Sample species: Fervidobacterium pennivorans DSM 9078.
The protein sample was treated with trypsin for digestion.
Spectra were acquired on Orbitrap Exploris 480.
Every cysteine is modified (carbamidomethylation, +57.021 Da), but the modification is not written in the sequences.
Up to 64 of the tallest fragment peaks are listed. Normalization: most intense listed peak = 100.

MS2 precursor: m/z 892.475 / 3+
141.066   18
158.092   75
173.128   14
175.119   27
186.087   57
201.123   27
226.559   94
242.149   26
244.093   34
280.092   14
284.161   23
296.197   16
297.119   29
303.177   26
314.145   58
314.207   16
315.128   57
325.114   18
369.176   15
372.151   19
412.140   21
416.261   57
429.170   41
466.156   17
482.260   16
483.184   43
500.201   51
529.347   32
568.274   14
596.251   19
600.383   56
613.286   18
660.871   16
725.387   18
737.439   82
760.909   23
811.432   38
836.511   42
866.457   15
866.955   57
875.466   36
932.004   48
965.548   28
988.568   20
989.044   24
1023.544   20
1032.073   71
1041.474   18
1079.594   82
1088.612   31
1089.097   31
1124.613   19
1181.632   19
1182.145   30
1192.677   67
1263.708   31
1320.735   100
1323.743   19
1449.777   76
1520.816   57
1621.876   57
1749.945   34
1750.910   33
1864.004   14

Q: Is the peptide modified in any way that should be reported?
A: No, none.

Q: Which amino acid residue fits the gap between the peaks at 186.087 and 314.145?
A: The interval measures 128.058 and matches glutamine (Q), residue mass 128.059.

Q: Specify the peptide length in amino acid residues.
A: Number of residues: 25.

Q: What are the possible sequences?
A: NAQDAISLIQTAEGALNEVHAILQR (confidence 0.99)

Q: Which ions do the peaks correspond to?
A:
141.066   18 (n/a)
158.092   75 (a2)
173.128   14 (int IS-CO)
175.119   27 (y1)
186.087   57 (b2)
201.123   27 (int IS)
226.559   94 (n/a)
242.149   26 (int IQ)
244.093   34 (int QD)
280.092   14 (n/a)
284.161   23 (n/a)
296.197   16 (int ISL-H2O)
297.119   29 (b3-NH3)
303.177   26 (y2)
314.145   58 (b3)
314.207   16 (int ISL)
315.128   57 (int AQD)
325.114   18 (n/a)
369.176   15 (n/a)
372.151   19 (n/a)
412.140   21 (b4-NH3)
416.261   57 (y3)
429.170   41 (b4)
466.156   17 (n/a)
482.260   16 (n/a)
483.184   43 (b5-NH3)
500.201   51 (b5)
529.347   32 (y4)
568.274   14 (n/a)
596.251   19 (n/a)
600.383   56 (y5)
613.286   18 (b6)
660.871   16 (y12++)
725.387   18 (y13++)
737.439   82 (y6)
760.909   23 (y14++)
811.432   38 (y15++)
836.511   42 (y7)
866.457   15 (y16-H2O++)
866.955   57 (y16-NH3++)
875.466   36 (y16++)
932.004   48 (y17++)
965.548   28 (y8)
988.568   20 (n/a)
989.044   24 (n/a)
1023.544   20 (y19-NH3++)
1032.073   71 (y19++)
1041.474   18 (n/a)
1079.594   82 (y9)
1088.612   31 (y20++)
1089.097   31 (n/a)
1124.613   19 (n/a)
1181.632   19 (y22++)
1182.145   30 (n/a)
1192.677   67 (y10)
1263.708   31 (y11)
1320.735   100 (y12)
1323.743   19 (n/a)
1449.777   76 (y13)
1520.816   57 (y14)
1621.876   57 (y15)
1749.945   34 (y16)
1750.910   33 (n/a)
1864.004   14 (n/a)

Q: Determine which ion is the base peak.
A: m/z 1320.735: y12, the last 12 residues (GALNEVHAILQR), charge 1+.

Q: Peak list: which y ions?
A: y1, y2, y3, y4, y5, y6, y7, y8, y9, y10, y11, y12, y13, y14, y15, y16, y17, y19, y20 and y22.

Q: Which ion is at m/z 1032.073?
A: m/z 1032.073, ion y19++, the last 19 residues (SLIQTAEGALNEVHAILQR), charge 2+.